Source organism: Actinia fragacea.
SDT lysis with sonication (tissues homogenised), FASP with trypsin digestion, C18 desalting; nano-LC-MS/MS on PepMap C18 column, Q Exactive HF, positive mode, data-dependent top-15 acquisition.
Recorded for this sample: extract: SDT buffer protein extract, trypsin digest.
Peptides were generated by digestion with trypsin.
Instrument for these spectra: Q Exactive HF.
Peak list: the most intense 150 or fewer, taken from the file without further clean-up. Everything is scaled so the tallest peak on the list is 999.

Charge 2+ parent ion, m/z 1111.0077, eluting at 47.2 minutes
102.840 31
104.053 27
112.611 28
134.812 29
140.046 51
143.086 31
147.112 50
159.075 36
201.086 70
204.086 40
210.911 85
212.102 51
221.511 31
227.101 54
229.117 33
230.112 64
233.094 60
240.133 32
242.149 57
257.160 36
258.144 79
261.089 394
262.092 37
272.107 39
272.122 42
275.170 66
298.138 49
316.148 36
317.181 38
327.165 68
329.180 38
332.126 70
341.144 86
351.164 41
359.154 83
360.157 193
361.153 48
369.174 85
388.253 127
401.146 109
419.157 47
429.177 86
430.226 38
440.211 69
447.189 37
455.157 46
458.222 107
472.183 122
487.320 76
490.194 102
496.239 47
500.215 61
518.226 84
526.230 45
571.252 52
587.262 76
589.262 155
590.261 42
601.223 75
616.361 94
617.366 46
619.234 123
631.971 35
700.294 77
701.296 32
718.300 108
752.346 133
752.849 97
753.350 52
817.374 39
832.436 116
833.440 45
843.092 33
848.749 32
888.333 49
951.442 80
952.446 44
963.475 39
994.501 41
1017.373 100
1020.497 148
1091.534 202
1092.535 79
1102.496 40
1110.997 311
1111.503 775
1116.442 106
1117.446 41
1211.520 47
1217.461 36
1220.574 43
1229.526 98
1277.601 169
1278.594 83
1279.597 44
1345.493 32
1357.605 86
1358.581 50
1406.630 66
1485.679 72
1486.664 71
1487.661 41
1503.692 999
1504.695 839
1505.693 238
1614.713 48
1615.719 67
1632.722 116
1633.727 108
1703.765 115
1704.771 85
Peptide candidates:
- MEVSAAEPEGEAGMSEEVLQK 99%
PTMs: none; Precursor mass error: +3.7 ppm; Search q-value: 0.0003; Protein: Pre-mRNA-processing factor 19 (LOC116308026, A0A6P8JCD1); Neutral mass: 2220.001 Da; Residues whose order the peaks leave open: M1-E2, S15-E16
Identified fragments:
Imm-M 104.053
y1 147.112
int SA 159.075
int AE 201.086
int SAA-H2O 212.102
int EP 227.101
int EV 229.117
int SAA 230.112
a2 233.094
int LQ 242.149
y2-H2O 257.160
y2-NH3 258.144
b2 261.089
b2 isotope 262.092
int AAE 272.122
y2 275.170
int AEP 298.138
int EVS 316.148
int VSAA 329.180
int SAAE 359.154
b3 360.157
int AAEP 369.174
y3 388.253
b4-H2O 429.177
b4 447.189
y4 487.320
b5-H2O 500.215
b5 518.226
b6-H2O 571.252
b6 589.262
b6 isotope 590.261
y5 616.361
y5 isotope 617.366
b7-H2O 700.294
b7-H2O isotope 701.296
b7 718.300
y14²⁺ 752.346
y14²⁺ isotope 752.849
y14²⁺ 2nd isotope 753.350
y7 832.436
y7 isotope 833.440
y8 963.475
y9 1020.497
y10 1091.534
y10 isotope 1092.535
precursor²⁺ 1110.997
precursor²⁺ isotope 1111.503
y11 1220.574
y12 1277.601
y12 isotope 1278.594
y12 2nd isotope 1279.597
y13 1406.630
y14-H2O 1485.679
y14-NH3 1486.664
y14-NH3 isotope 1487.661
y14 1503.692
y14 isotope 1504.695
y14 2nd isotope 1505.693
y15-H2O 1614.713
y15-NH3 1615.719
y15 1632.722
y15 isotope 1633.727
y16 1703.765
y16 isotope 1704.771